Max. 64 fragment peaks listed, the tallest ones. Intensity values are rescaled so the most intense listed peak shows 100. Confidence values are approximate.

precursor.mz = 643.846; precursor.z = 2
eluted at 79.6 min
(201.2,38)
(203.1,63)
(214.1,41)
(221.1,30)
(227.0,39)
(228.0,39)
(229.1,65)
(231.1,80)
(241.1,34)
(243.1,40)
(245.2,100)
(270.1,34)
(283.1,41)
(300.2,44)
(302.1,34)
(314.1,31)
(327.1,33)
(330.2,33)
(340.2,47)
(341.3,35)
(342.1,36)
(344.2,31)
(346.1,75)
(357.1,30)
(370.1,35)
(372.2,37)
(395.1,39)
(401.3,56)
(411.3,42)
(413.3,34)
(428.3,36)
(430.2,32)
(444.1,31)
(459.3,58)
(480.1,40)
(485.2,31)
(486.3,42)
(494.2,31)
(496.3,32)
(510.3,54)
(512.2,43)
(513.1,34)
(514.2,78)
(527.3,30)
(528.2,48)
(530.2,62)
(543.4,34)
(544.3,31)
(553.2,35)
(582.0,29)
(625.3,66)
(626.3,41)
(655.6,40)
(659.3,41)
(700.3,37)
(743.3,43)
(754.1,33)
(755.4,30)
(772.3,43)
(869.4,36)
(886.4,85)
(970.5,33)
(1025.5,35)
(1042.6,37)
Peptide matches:
1. TEDLAELNVGLL, firm, 99%
Share of listed intensity explained: 28% | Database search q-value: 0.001 | Observed mass: 1285.677 Da
Annotated peaks:
(201.2,38) (?)
(203.1,63) (a2)
(214.1,41) (?)
(221.1,30) (?)
(227.0,39) (?)
(228.0,39) (?)
(229.1,65) (?)
(231.1,80) (b2)
(241.1,34) (?)
(243.1,40) (?)
(245.2,100) (y2)
(270.1,34) (?)
(283.1,41) (?)
(300.2,44) (?)
(302.1,34) (y3)
(314.1,31) (?)
(327.1,33) (?)
(330.2,33) (?)
(340.2,47) (?)
(341.3,35) (?)
(342.1,36) (?)
(344.2,31) (?)
(346.1,75) (b3)
(357.1,30) (?)
(370.1,35) (?)
(372.2,37) (?)
(395.1,39) (?)
(401.3,56) (y4)
(411.3,42) (?)
(413.3,34) (?)
(428.3,36) (?)
(430.2,32) (?)
(444.1,31) (?)
(459.3,58) (b4)
(480.1,40) (?)
(485.2,31) (?)
(486.3,42) (?)
(494.2,31) (?)
(496.3,32) (?)
(510.3,54) (?)
(512.2,43) (b5-H2O)
(513.1,34) (?)
(514.2,78) (?)
(527.3,30) (?)
(528.2,48) (?)
(530.2,62) (b5)
(543.4,34) (?)
(544.3,31) (?)
(553.2,35) (?)
(582.0,29) (?)
(625.3,66) (?)
(626.3,41) (?)
(655.6,40) (?)
(659.3,41) (b6)
(700.3,37) (?)
(743.3,43) (?)
(754.1,33) (?)
(755.4,30) (?)
(772.3,43) (b7)
(869.4,36) (?)
(886.4,85) (b8)
(970.5,33) (?)
(1025.5,35) (?)
(1042.6,37) (b10)

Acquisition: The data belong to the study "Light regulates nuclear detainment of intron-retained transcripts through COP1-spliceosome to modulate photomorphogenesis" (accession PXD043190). Taxon: Arabidopsis thaliana. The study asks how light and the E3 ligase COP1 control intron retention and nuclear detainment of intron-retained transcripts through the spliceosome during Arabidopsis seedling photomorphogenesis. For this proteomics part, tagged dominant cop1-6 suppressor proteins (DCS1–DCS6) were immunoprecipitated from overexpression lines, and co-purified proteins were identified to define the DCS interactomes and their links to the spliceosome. The sample: genotype: DCS5 overexpression (YFP tag); treatment: immunoprecipitation bait DCS5 (YFP tag). Proteins were proteolysed with trypsin. MS/MS on Orbitrap Fusion, fragmentation by HCD. The fragment scans are low resolution (about ±0.5 m/z).